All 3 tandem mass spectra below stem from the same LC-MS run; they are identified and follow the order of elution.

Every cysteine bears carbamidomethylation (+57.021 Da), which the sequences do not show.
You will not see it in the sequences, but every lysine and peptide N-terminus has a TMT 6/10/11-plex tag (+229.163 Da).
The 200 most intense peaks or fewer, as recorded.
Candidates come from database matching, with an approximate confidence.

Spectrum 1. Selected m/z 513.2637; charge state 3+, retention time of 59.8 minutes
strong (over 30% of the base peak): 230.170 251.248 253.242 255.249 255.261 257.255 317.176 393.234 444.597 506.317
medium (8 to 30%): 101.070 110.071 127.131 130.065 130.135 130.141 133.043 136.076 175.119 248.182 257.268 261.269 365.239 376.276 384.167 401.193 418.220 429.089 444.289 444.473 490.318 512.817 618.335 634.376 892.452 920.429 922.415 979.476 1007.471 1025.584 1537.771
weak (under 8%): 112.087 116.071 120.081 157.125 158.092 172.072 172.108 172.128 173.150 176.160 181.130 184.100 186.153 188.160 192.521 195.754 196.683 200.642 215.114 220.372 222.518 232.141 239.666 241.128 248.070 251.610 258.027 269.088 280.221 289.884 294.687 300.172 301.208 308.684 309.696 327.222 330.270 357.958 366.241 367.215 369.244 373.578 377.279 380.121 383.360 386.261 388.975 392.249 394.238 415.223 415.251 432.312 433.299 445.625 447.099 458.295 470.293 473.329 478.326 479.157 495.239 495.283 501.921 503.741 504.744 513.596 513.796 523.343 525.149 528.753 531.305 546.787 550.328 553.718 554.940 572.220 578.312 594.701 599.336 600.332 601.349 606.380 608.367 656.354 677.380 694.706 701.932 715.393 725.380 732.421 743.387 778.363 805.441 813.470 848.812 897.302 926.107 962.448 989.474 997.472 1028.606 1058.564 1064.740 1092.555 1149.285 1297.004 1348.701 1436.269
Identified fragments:
175.119  y1 +R
232.141  y2 +G
418.220  y3 +W
531.305  y4 +I
618.335  y5 +S
778.363  y6 +C
922.415  y8 +GS
308.684  b3(2+) +RTE
920.429  b6 +GSC
1007.471  b7 +S
158.092  y1-17
215.114  y2-17
401.193  y3-17
470.293  b2-17
599.336  b3-17
300.172  b3-17(2+)
656.354  b4-17
743.387  b5-17
989.474  b7-18
495.239  b7-18(2+)
892.452  a6
979.476  a7
1537.771  precursor
112.087  immonium R-17
133.043  immonium C(cam)
230.170  cleaved tag
127.131  reporter ion
130.135  reporter ion
130.141  reporter ion
Best hit: RTEGSCSIWGR, probability 0.90
Backbone bonds with an ion: 7 of 10; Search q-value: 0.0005; Order taken from the database: R1-E3, G4-S5

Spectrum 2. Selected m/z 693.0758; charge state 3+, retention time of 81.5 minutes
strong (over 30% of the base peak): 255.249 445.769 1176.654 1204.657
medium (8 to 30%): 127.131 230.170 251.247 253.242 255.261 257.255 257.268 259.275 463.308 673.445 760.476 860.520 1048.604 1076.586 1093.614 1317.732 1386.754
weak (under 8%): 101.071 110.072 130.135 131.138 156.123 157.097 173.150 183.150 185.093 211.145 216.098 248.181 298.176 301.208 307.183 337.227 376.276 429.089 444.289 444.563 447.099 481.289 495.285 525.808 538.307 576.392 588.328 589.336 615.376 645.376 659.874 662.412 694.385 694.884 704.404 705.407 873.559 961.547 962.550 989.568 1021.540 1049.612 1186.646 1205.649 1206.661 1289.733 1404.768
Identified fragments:
376.276  y1 +K
463.308  y2 +S
576.392  y3 +I
673.445  y4 +P
337.227  y4(2+)
760.476  y5 +S
873.559  y6 +L
301.208  b1 +A
860.520  b4 +KSD
989.568  b5 +E
495.285  b5(2+)
1204.657  b7 +SQ
1317.732  b8 +L
1404.768  b9 +S
1186.646  b7-18
1386.754  b9-18
298.176  int LSP
101.071  immonium Q
230.170  cleaved tag
127.131  reporter ion
130.135  reporter ion
131.138  reporter ion
Best hit: AKSDESQLSPISK, probability 0.99
Backbone bonds with an ion: 9 of 12; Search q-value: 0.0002; Order taken from the database: K2-D4, S6-Q7

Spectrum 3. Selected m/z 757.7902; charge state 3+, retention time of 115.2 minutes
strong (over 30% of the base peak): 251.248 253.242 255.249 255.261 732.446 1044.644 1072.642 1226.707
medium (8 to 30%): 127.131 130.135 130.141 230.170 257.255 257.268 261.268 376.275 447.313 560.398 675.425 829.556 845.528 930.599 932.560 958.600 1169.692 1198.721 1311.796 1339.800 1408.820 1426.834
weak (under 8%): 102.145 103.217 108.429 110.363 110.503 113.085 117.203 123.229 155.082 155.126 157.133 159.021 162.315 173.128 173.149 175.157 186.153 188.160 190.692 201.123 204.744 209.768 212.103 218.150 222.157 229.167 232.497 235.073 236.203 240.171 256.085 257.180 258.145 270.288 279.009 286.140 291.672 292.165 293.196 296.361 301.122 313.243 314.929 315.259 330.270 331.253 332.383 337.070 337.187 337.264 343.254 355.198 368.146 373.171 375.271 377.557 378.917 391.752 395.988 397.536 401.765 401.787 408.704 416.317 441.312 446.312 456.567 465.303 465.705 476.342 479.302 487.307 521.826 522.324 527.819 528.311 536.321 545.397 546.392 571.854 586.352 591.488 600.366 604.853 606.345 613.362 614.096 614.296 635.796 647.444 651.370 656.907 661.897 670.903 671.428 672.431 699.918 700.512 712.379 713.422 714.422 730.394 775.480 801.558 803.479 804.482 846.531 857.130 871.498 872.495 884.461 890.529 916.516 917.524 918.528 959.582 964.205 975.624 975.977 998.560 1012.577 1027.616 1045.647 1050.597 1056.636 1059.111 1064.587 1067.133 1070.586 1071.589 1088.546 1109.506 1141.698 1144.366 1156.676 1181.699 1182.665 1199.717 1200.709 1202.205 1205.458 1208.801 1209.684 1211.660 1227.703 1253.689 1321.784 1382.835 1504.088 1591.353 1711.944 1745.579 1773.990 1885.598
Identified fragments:
376.275  y1 +K
447.313  y2 +A
560.398  y3 +I
675.425  y4 +D
732.446  y5 +G
845.528  y6 +I
932.560  y7 +S
600.366  y10(2+) +PGI
343.254  b1 +I
700.512  b2 +K
829.556  b3 +E
958.600  b4 +E
1072.642  b5 +N
1169.692  b6 +P
1226.707  b7 +G
1339.800  b8 +I
1426.834  b9 +S
1181.699  y10-18
527.819  b5-18(2+)
528.311  b5-17(2+)
1209.684  b7-17
604.853  b7-18(2+)
1321.784  b8-18
1408.820  b9-18
315.259  a1
801.558  a3
930.599  a4
1044.644  a5
1141.698  a6
1198.721  a7
1311.796  a8
155.082  int PG
173.128  int IS-28
201.123  int IS
212.103  int NP
258.145  int GIS
286.140  int IGD
355.198  int PGIS
373.171  int SIGD
487.307  int KE
730.394  int KEEN
230.170  cleaved tag
127.131  reporter ion
130.135  reporter ion
130.141  reporter ion
846.531  y6 M+1
1045.647  a5 M+1
1199.717  a7 M+1
1227.703  b7 M+1
Best hit: IKEENPGISIGDIAK, probability 0.99
Backbone bonds with an ion: 14 of 14; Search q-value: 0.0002; Species: Cyprinodon variegatus; Order taken from the database: none

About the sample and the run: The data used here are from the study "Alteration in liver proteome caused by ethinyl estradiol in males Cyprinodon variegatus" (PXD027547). The sample was sourced from Cyprinodon variegatus. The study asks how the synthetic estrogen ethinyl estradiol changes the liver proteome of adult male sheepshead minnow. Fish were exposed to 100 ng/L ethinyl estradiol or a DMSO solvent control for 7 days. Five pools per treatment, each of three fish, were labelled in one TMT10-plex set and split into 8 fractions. Recorded for this sample: run type: fraction series; material: liver; sex: male; TMT mix: 5 ethinyl estradiol 100 ng/L pools and 5 solvent control (DMSO) pools; time: 7 days exposure. The protease here was trypsin. The mass spectrometer used for acquisition was LTQ Orbitrap Elite.